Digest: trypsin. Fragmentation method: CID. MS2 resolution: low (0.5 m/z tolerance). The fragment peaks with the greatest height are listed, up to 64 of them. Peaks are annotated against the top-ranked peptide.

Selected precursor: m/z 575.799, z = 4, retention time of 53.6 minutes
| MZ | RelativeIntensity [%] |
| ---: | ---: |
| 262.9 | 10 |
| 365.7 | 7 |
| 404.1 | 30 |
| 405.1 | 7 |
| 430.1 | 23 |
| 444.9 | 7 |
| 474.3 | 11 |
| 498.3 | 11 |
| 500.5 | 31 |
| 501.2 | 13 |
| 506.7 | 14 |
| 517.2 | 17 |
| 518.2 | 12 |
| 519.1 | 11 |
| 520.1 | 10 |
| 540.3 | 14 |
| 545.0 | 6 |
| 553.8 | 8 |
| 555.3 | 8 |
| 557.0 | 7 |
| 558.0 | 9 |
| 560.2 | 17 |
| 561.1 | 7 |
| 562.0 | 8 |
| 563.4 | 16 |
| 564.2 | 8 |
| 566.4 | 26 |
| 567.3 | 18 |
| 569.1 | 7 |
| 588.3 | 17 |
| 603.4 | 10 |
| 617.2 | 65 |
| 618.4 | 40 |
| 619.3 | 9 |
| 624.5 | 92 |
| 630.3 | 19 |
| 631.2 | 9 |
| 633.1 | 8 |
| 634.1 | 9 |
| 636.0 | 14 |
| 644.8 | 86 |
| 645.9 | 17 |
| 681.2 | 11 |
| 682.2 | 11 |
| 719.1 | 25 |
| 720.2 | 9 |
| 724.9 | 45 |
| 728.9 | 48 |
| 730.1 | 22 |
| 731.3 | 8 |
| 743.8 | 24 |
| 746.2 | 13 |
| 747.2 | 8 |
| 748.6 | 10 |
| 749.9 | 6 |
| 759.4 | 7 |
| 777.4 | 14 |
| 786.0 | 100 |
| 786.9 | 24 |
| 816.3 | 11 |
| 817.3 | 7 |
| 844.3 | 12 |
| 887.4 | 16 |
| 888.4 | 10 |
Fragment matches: y4 560.2, y5 617.2, y6 2+ 365.7, y7 844.3, y10 2+ 563.4, y15 2+ 887.4, y16 3+ 624.5, y19 3+ 724.9, b4 430.1, b10 2+ 588.3, b11 2+ 644.8, b13 2+ 728.9, b14 2+ 786.0, y4 isotope 561.1
ID: KGEDPFRTEDLPANLGYHLK
Confidence: 99%
Molecular formula: C103H158N28O32; Theoretical neutral mass: 2299.1597 Da; Measured neutral mass: 2299.167 Da